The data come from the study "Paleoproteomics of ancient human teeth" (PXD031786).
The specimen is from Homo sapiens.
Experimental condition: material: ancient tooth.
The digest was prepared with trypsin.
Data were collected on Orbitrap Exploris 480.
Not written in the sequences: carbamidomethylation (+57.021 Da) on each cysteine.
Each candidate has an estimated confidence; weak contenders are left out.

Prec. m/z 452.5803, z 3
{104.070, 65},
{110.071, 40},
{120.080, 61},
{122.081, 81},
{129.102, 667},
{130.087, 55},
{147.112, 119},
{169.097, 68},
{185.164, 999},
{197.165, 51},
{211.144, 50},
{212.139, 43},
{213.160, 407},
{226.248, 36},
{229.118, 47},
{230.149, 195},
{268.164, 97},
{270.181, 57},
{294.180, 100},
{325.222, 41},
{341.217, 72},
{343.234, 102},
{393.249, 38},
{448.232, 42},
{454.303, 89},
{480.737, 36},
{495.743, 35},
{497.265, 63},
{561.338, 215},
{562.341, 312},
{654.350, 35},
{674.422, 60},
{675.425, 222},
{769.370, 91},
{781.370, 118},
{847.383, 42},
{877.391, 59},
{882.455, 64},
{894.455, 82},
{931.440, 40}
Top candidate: no confident match
Measured neutral mass: 1354.719 Da